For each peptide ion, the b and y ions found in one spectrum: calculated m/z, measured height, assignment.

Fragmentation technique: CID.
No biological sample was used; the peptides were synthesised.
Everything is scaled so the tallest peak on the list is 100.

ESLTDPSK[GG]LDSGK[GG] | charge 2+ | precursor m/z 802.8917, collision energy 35
BEGIN PEAKS
(1059.543 100) (y8)
(633.320 31) (y5)
(638.312 27) (y10^2)
(1174.570 18) (y9)
(405.209 17) (y3)
(520.236 17) (y4)
(546.241 17) (b5)
(738.370 17) (y12^2)
(530.275 14) (y8^2)
(972.463 14) (b8)
(694.854 12) (y11^2)
(672.818 11) (b12^2)
(1200.574 10) (b10)
(318.177 9) (y2)
(587.789 9) (y9^2)
(1085.547 9) (b9)
(1275.618 9) (y10)
(261.156 8) (y1)
(543.277 8) (b9^2)
(962.490 8) (y7)
(875.458 7) (y6)
(481.749 5) (y7^2)
(1344.628 5) (b12)
(330.166 4) (b3)
(431.214 4) (b4)
(438.233 4) (y6^2)
(730.325 4) (b7)
(643.293 3) (b6)
(1287.606 3) (b11)
(486.735 2) (b8^2)
(600.791 2) (b10^2)
(1475.734 2) (y12)
END PEAKS

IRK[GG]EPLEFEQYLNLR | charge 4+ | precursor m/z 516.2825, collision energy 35
BEGIN PEAKS
(692.865 100) (b10^2)
(402.246 96) (y3)
(774.396 72) (b11^2)
(462.245 38) (b10^3)
(678.393 33) (y5)
(554.295 28) (b12^3)
(403.730 24) (y6^2)
(628.835 24) (b9^2)
(564.314 18) (b8^2)
(490.780 13) (b7^2)
(339.700 12) (y5^2)
(258.169 11) (y4^2)
(426.259 9) (b6^2)
(288.203 8) (y2)
(419.559 8) (b9^3)
(175.119 4) (y1)
(830.938 4) (b12^2)
(201.627 2) (y3^2)
(321.190 2) (b4^2)
(592.309 2) (b13^3)
(711.375 2) (y11^2)
(806.452 2) (y6)
(641.373 1) (b4)
(887.960 1) (b13^2)
END PEAKS

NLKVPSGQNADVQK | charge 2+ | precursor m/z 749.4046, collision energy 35
BEGIN PEAKS
(1043.512 100) (y10)
(455.298 51) (b4)
(1142.580 31) (y11)
(356.229 12) (b3)
(696.404 5) (b7)
(571.794 4) (y11^2)
(692.383 4) (y13^2)
(1124.569 4) (b11)
(674.347 3) (y6)
(859.427 3) (y8)
(1223.638 3) (b12)
(374.240 2) (y3)
(489.267 2) (y4)
(639.382 2) (b6)
(824.462 2) (b8)
(946.459 2) (y9)
(1009.543 2) (b10)
(1351.696 2) (b13)
(676.352 1) (b13^2)
END PEAKS

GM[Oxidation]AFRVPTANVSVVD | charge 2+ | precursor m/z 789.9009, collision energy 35
BEGIN PEAKS
(723.382 100) (b14^2)
(673.848 56) (b13^2)
(678.339 20) (b6)
(1160.588 18) (b11)
(901.463 16) (y9)
(624.314 14) (b12^2)
(580.798 10) (b11^2)
(947.477 9) (b9)
(1346.688 6) (b13)
(1061.520 5) (b10)
(1247.620 5) (b12)
(419.214 4) (y4)
(579.271 4) (b5)
(632.325 4) (y6)
(876.440 3) (b8)
(1000.531 3) (y10)
(233.113 2) (y2)
(518.282 2) (y5)
(531.263 2) (b10^2)
(687.872 2) (y13^2)
(652.354 1) (y12^2)
(703.362 1) (y7)
(1156.632 1) (y11)
END PEAKS

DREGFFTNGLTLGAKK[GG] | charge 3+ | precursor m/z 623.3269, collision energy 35
BEGIN PEAKS
(517.309 100) (y4)
(731.441 59) (y6)
(605.268 25) (b5)
(630.393 25) (y5)
(460.288 16) (y3)
(676.336 16) (b12^2)
(512.728 13) (b9^2)
(569.270 13) (b10^2)
(389.251 9) (y2)
(752.336 9) (b6)
(261.156 8) (y1)
(704.846 8) (b13^2)
(1024.448 8) (b9)
(366.224 7) (y6^2)
(558.822 7) (y10^2)
(804.412 7) (b15^2)
(853.384 6) (b7)
(967.427 6) (b8)
(1137.532 6) (b10)
(272.135 5) (b2)
(740.365 4) (b14^2)
(844.525 4) (y7)
(901.547 4) (y8)
(422.766 3) (y7^2)
(451.277 3) (y8^2)
(508.298 3) (y9^2)
(315.700 2) (y5^2)
(401.178 2) (b3)
(458.199 2) (b4)
(632.356 2) (y11^2)
(705.891 2) (y12^2)
(734.401 2) (y13^2)
(1015.589 2) (y9)
(1238.580 2) (b11)
(376.672 1) (b6^2)
(427.196 1) (b7^2)
(798.923 1) (y14^2)
(876.973 1) (y15^2)
END PEAKS

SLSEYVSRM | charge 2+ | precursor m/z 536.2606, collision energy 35
BEGIN PEAKS
(461.735 100) (b8^2)
(922.463 59) (b8)
(871.398 50) (y7)
(393.191 26) (y3)
(492.260 26) (y4)
(655.323 25) (y5)
(436.203 16) (y7^2)
(201.123 15) (b2)
(306.159 12) (y2)
(679.330 11) (b6)
(580.261 9) (b5)
(784.366 8) (y6)
(417.198 7) (b4)
(492.745 6) (y8^2)
(288.155 5) (b3)
(766.362 5) (b7)
END PEAKS

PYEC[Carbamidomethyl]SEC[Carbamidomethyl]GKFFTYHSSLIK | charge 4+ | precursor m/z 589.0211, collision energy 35
BEGIN PEAKS
(698.629 100) (b17^3)
(752.675 100) (y18^3)
(655.306 39) (y16^3)
(547.345 28) (y5)
(529.938 26) (y13^3)
(753.805 18) (b12^2)
(794.403 18) (y13^2)
(342.706 17) (y6^2)
(684.404 17) (y6)
(261.123 15) (b2)
(982.456 15) (y16^2)
(631.924 14) (b15^3)
(766.271 14) (b6)
(548.295 12) (y9^2)
(660.935 12) (b16^3)
(714.388 12) (y12^2)
(602.913 11) (b14^3)
(390.166 10) (b3)
(601.963 10) (y15^3)
(1047.440 10) (b17^2)
(424.237 8) (y7^2)
(736.324 8) (b18^3)
(847.467 8) (y7)
(460.313 7) (y4)
(550.197 7) (b4)
(572.952 7) (y14^3)
(685.877 7) (y11^2)
(902.440 7) (y15^2)
(948.515 7) (y8)
(983.323 7) (b8)
(474.761 6) (y8^2)
(556.213 6) (b9^2)
(621.830 6) (y10^2)
(629.747 6) (b10^2)
(835.337 6) (b13^2)
(373.281 4) (y3)
(637.229 4) (b5)
(703.281 4) (b11^2)
(926.302 4) (b7)
(260.197 3) (y2)
(414.889 3) (y10^3)
(457.587 3) (y11^3)
(476.594 3) (y12^3)
(858.924 3) (y14^2)
(903.866 3) (b14^2)
(947.382 3) (b15^2)
(990.898 3) (b16^2)
(1111.418 3) (b9)
(283.161 1) (y7^3)
(1095.583 1) (y9)
END PEAKS

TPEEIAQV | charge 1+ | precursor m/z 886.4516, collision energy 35
BEGIN PEAKS
(769.373 100) (b7)
(570.277 69) (b5)
(641.314 69) (b6)
(457.193 25) (b4)
(688.351 5) (y6)
(785.404 5) (y7)
(559.309 4) (y5)
(328.150 3) (b3)
(430.266 3) (y4)
(317.182 2) (y3)
END PEAKS

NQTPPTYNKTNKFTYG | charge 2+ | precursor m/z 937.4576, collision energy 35
BEGIN PEAKS
(765.883 100) (y13^2)
(1530.759 47) (y13)
(830.404 40) (y7)
(816.407 30) (y14^2)
(899.942 23) (b15^2)
(767.886 21) (b13^2)
(818.410 17) (b14^2)
(344.156 8) (b3)
(1044.511 8) (b9)
(1433.706 8) (y12)
(802.373 7) (b7)
(1387.696 7) (b12)
(717.357 6) (y12^2)
(729.357 5) (y6)
(1235.605 5) (y10)
(1631.806 5) (y14)
(916.416 4) (b8)
(1072.542 4) (y9)
(1145.559 4) (b10)
(1259.601 4) (b11)
(487.219 3) (y4)
(615.314 3) (y5)
(694.352 3) (b12^2)
(1336.653 3) (y11)
(522.759 2) (b9^2)
(573.283 2) (b10^2)
(880.436 2) (y15^2)
(958.499 2) (y8)
(639.310 1) (b6)
(668.830 1) (y11^2)
END PEAKS

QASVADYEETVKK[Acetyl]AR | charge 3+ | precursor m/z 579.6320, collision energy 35
BEGIN PEAKS
(676.346 100) (y11^2)
(769.396 63) (y13^2)
(640.828 42) (y10^2)
(583.314 13) (y9^2)
(437.261 10) (y7^2)
(501.783 9) (y8^2)
(544.357 7) (y4)
(725.880 7) (y12^2)
(372.740 6) (y6^2)
(416.262 5) (y3)
(744.473 4) (y6)
(246.156 3) (y2)
(643.425 3) (y5)
(804.915 3) (y14^2)
(200.103 2) (b2)
(873.515 2) (y7)
(272.682 1) (y4^2)
(322.216 1) (y5^2)
(386.203 1) (b4)
(746.370 1) (b13^2)
END PEAKS

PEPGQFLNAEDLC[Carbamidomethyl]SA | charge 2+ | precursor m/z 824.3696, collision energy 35
BEGIN PEAKS
(769.388 100) (b7)
(656.304 55) (b6)
(879.351 41) (y8)
(1083.510 41) (b10)
(883.431 39) (b8)
(765.308 37) (y7)
(1311.622 32) (b12)
(954.468 28) (b9)
(509.235 24) (b5)
(694.271 24) (y6)
(1139.504 20) (y10)
(1198.537 19) (b11)
(565.229 18) (y5)
(337.118 15) (y3)
(992.435 12) (y9)
(1471.652 9) (b13)
(450.202 5) (y4)
(381.177 2) (b4)
END PEAKS

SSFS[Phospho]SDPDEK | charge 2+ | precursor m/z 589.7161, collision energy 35
BEGIN PEAKS
(488.235 100) (y4)
(502.684 89) (y8^2)
(691.197 41) (b6)
(857.292 26) (y7)
(276.155 20) (y2)
(489.138 20) (b4)
(546.200 20) (y9^2)
(391.182 19) (y3)
(603.262 19) (y5)
(690.294 16) (y6)
(903.277 15) (b8)
(1004.361 10) (y8)
(1032.319 9) (b9)
(175.071 7) (b2)
(322.140 5) (b3)
(576.170 5) (b5)
END PEAKS